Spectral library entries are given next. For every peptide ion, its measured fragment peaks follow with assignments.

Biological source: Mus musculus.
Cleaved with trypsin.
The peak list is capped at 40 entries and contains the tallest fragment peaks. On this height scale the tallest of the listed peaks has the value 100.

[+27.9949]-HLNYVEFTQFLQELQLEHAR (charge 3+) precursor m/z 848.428
<peaks>
101.071 : 29% imm(Q)
110.072 : 28% imm(H)
120.081 : 100% imm(F)
129.102 : 15%
136.076 : 15% imm(Y)
166.061 : 64% b1
175.120 : 19% y1
228.134 : 26% int(LN)
230.113 : 33% int(TQ)
246.156 : 15% y2
279.145 : 27% b2
356.194 : 23%
377.181 : 16% int(NYV)
383.215 : 32% y3
393.187 : 41% b3
507.738 : 18% b8-18(2+)
512.256 : 27% y4
528.257 : 16% a4
556.248 : 37% b4
600.318 : 18%
625.341 : 34% y5
655.319 : 32% b5
676.328 : 20%
753.400 : 41% y6
777.371 : 32%
784.361 : 43% b6
785.381 : 17%
866.483 : 46% y7
906.416 : 40%
931.429 : 21% b7
995.526 : 52% y8
1019.498 : 36%
1106.562 : 17% y9-17
1123.584 : 61% y9
1142.529 : 16% b9-18
1160.536 : 18% b9
1183.617 : 15%
1236.669 : 34% y10
1248.607 : 30%
1383.740 : 21% y11
</peaks>
P(correct): 0.90

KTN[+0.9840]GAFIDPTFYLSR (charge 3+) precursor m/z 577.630
<peaks>
110.072 : 9%
120.081 : 100% imm(F)
129.102 : 50%
136.076 : 40% imm(Y)
147.113 : 8%
153.139 : 8%
171.113 : 21% int(PT-28)
175.119 : 25% y1
181.097 : 8% int(PT-18)
181.133 : 7%
199.107 : 16% int(PT)
199.181 : 8%
201.123 : 8% int(LS)
209.128 : 12%
229.118 : 11% int(ID)
233.165 : 8%
244.093 : 9% int(N[+0.9840]GA)
262.151 : 14% y2
283.143 : 9%
345.177 : 9% b3
375.233 : 26% y3
376.186 : 8% int(FID)
391.159 : 14% int(N[+0.9840]GAF)
442.238 : 15% y7(2+)
473.234 : 19% b5
492.208 : 7%
538.298 : 63% y4
602.292 : 11% b6-18
620.302 : 61% b6
685.366 : 74% y5
733.390 : 16% b7
786.412 : 41% y6
796.395 : 16%
799.409 : 12%
848.412 : 36% b8
865.455 : 33% y7-18
883.466 : 57% y7
946.478 : 14%
980.477 : 12% y8-18
998.491 : 11% y8
</peaks>
P(correct): 0.95